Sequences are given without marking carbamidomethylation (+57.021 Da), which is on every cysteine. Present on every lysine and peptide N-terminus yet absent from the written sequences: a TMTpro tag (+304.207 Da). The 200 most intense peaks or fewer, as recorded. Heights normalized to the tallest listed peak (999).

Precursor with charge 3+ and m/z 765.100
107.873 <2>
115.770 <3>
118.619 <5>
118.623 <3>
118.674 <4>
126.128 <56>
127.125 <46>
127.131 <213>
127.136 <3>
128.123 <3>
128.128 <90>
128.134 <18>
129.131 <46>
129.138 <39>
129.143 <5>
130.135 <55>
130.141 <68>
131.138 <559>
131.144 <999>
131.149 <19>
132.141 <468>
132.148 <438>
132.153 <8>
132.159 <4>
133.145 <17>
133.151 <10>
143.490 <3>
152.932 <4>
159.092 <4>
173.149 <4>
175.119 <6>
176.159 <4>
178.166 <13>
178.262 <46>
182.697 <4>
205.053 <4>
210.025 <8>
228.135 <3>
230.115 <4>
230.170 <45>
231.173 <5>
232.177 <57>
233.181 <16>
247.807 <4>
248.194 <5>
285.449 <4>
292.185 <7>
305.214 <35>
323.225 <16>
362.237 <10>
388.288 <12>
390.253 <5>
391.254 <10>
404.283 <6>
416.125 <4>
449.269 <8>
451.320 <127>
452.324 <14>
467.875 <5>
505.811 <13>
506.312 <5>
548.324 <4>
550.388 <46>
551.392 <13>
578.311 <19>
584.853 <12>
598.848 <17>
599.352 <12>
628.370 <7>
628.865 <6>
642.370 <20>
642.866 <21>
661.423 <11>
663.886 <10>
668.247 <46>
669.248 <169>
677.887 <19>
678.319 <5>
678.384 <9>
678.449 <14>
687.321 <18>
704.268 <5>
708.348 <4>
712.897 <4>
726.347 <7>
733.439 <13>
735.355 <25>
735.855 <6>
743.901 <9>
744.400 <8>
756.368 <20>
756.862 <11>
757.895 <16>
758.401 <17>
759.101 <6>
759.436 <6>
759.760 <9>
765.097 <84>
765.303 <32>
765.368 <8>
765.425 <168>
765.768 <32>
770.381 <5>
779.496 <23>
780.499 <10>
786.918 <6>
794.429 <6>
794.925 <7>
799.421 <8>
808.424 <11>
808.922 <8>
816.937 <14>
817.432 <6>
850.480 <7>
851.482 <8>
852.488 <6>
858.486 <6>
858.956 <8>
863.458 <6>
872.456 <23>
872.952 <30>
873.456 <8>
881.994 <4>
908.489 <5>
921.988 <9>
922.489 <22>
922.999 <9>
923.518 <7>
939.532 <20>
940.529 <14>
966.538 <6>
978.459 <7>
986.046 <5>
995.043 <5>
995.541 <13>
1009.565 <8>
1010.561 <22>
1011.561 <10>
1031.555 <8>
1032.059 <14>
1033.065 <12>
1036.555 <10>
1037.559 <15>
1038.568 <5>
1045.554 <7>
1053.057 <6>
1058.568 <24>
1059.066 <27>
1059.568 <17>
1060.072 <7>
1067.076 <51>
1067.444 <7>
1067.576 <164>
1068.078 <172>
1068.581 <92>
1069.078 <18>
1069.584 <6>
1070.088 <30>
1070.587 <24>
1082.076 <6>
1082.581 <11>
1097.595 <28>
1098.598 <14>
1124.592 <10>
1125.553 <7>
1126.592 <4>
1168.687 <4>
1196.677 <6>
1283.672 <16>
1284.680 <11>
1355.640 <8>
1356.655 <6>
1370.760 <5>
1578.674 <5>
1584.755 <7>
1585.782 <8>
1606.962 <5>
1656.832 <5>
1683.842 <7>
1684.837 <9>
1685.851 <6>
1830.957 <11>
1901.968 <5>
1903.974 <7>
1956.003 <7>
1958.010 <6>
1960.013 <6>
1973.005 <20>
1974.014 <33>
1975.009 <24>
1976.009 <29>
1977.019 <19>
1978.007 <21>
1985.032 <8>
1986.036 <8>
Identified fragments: y1 (451.32); y2 (550.39); y3 (678.45); y4 (779.50); y4^2+ (390.25); y5 (939.53); y6 (1010.56); y7 (1097.60); y8 (1283.67); y9^2+ (858.49); y11^2+ (966.54); b1 (362.24); b2 (449.27); b3 (578.31); b4^2+ (505.81); b5 (1196.68); b5^2+ (598.85); b6^2+ (642.37); b7^2+ (677.89); b8^2+ (757.90); b9^2+ (808.42); b10^2+ (872.46); b11^2+ (921.99); y3-NH3 (661.42); y5-NH3 (922.49); b9-H2O^2+ (799.42); b10-H2O^2+ (863.46); precursor-H2O^3+ (759.10); precursor^3+ (765.10); W immonium (159.09); whole tag (305.21); tag reporter (126.13); tag reporter (127.13); tag reporter (127.13); tag reporter (127.14); tag reporter (128.12); tag reporter (128.13); tag reporter (128.13); tag reporter (129.13); tag reporter (129.14); tag reporter (129.14); tag reporter (130.14); tag reporter (130.14); tag reporter (131.14); tag reporter (131.14); tag reporter (131.15); tag reporter (132.14); tag reporter (132.15); tag reporter (132.15); tag reporter (133.15); tag reporter (133.15); y1 13C (452.32); b4^2+ 13C (506.31); y2 13C (551.39); b5^2+ 13C (599.35); b6^2+ 13C (642.87); b7^2+ 13C (678.38); b8^2+ 13C (758.40); precursor-H2O^3+ 13C (759.44); precursor^3+ 13C (765.43); y4 13C (780.50); b9^2+ 13C (808.92); b10^2+ 13C (872.95); b10^2+ 13C2 (873.46); y5 13C (940.53); y6 13C (1011.56); y7 13C (1098.60); y8 13C (1284.68)
Best match: GSEKWSACTQVK
ID confidence: 99%
Calculated mass: 2292.2718 Da | Matched intensity: 68% | Cleavages seen: 11 of 11 | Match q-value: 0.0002 | Species: Mus musculus | Precursor neutral mass: 2292.278 Da

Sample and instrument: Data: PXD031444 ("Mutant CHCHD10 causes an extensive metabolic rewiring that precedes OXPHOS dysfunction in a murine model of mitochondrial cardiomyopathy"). Organism of origin: Mus musculus. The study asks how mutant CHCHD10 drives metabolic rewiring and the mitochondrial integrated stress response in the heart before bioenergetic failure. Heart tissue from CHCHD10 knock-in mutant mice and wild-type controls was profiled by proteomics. Proteins were proteolysed with trypsin. Which instrument and fragmentation? Orbitrap Fusion Lumos and HCD.